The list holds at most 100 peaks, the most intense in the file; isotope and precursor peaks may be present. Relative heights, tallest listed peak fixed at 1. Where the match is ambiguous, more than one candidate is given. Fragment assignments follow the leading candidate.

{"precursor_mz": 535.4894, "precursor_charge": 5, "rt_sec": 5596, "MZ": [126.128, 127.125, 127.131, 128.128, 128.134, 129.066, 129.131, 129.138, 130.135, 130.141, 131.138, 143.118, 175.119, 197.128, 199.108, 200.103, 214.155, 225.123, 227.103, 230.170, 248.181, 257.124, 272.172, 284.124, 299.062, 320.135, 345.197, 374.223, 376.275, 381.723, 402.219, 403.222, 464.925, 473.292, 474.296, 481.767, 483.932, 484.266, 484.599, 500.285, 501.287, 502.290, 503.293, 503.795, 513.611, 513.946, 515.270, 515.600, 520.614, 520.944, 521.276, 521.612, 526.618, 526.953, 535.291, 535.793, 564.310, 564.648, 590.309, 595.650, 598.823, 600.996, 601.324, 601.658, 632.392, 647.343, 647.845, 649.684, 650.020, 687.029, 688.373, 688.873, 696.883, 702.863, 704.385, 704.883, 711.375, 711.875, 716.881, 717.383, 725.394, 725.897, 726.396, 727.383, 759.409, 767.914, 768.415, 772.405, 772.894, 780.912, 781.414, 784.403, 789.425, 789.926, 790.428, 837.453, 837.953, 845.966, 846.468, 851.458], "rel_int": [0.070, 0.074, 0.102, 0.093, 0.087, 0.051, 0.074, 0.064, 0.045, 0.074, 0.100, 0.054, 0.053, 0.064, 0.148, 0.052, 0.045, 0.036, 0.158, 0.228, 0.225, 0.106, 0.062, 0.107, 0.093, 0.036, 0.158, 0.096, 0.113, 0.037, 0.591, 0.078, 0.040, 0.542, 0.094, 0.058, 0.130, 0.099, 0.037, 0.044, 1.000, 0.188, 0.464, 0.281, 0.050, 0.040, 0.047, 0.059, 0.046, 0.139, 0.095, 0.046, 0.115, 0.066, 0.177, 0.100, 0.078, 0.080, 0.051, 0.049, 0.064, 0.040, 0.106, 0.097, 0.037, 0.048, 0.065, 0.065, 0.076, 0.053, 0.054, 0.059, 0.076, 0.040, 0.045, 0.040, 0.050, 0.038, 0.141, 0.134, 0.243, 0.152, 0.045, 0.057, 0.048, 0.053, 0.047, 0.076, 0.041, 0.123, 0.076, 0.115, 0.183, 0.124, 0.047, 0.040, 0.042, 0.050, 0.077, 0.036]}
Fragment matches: 126.13 -> reporter, 127.13 -> reporter, 127.13 -> reporter, 128.13 -> reporter, 128.13 -> reporter, 129.07 -> internal-GA, 129.13 -> reporter, 129.14 -> reporter, 130.14 -> reporter, 130.14 -> reporter, 131.14 -> reporter, 175.12 -> y1, 197.13 -> internal-VP, 199.11 -> internal-PT, 200.10 -> internal-AQ, 227.10 -> internal-PE, 230.17 -> whole tag, 257.12 -> internal-GAQ, 272.17 -> y2, 284.12 -> internal-PEG, 345.20 -> b1, 374.22 -> a2, 402.22 -> b2, 403.22 -> b2 M+1, 464.93 -> y11^3+, 473.29 -> a3, 474.30 -> a3 M+1, 483.93 -> y12^3+, 484.27 -> y12^3+ M+1, 484.60 -> y12^3+ M+2, 501.29 -> b3, 502.29 -> b3 M+1, 526.62 -> y13^3+, 526.95 -> y13^3+ M+1, 564.31 -> y14^3+, 564.65 -> y14^3+ M+1, 590.31 -> y9-NH3^2+, 598.82 -> y9^2+, 649.68 -> y17^3+, 650.02 -> y17^3+ M+1, 688.37 -> y11-NH3^2+, 688.87 -> y11-NH3^2+ M+1, 696.88 -> y11^2+, 716.88 -> y12-NH3^2+, 717.38 -> y12-NH3^2+ M+1, 725.39 -> y12^2+, 725.90 -> y12^2+ M+1, 726.40 -> y12^2+ M+2, 727.38 -> b5, 772.41 -> y6-NH3, 780.91 -> y13-NH3^2+, 781.41 -> y13-NH3^2+ M+1, 784.40 -> b6, 837.45 -> y14-NH3^2+, 837.95 -> y14-NH3^2+ M+1, 845.97 -> y14^2+, 846.47 -> y14^2+ M+1
Best candidate: [TMT6plex]-DGVPEGAQLQGPVHRNPTYRPR, probability 99%
PTMs: a TMT 6/10/11-plex tag on the N-terminus; Formula: C113[13C]4H186N37[15N]O34; Organism: Homo sapiens; Neutral mass: 2672.411 Da

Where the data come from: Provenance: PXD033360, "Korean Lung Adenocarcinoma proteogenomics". Sample from Homo sapiens. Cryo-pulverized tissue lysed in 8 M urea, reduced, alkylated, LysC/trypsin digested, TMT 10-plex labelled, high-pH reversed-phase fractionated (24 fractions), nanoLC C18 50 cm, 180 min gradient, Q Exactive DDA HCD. Sample conditions: material: lung tissue; clinical group: never-smoker lung adenocarcinoma without EGFR or ALK alteration; extract: tryptic peptides, high-pH reversed-phase fraction, global proteome; fraction: 24. The sample was digested using trypsin. MS2 spectra: HCD, acquired on Q Exactive.